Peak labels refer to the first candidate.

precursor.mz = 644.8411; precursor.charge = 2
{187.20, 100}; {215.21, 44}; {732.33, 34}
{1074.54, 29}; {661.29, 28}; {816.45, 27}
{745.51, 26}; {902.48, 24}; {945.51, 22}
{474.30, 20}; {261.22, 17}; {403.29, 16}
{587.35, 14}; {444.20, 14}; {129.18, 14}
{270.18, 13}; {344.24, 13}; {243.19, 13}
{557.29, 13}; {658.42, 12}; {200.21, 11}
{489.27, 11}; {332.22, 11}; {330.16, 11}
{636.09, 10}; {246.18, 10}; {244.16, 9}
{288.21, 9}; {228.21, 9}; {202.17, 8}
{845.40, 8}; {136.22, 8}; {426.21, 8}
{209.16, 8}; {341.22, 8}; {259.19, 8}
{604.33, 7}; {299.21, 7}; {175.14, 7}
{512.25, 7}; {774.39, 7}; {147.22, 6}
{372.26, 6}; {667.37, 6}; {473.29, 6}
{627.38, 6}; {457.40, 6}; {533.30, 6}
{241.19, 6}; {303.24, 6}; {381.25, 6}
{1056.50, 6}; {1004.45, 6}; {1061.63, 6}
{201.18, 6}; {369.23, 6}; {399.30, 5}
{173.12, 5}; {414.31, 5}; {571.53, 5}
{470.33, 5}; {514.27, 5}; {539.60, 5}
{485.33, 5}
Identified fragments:
mz,ion
187.20,a2
215.21,b2
1074.54,y11
816.45,y9
745.51,y8
945.51,y10
474.30,y5
261.22,y2
403.29,y4
587.35,y6
129.18,y1-H2O
344.24,b3
243.19,y2-H2O
658.42,y7
332.22,y3
636.09,parent-H2O^2
147.22,y1
473.29,b4
1056.50,y11-H2O
Putative peptide: TLEEASALAAANK, probability 99%
Modifications: none
Molecular formula: C54H93N15O21
Monoisotopic mass: 1287.6670 Da
Precursor error: +0.5 ppm
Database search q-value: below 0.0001
Observed mass: 1287.668 Da

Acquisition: Sample from Salmonella phage SPN3US. Experimental condition: material: cells; medium: M9CA medium with glucose. Digestion was done with trypsin. Instrument for these spectra: Orbitrap Fusion Lumos. MS2 resolution: low (0.5 m/z tolerance).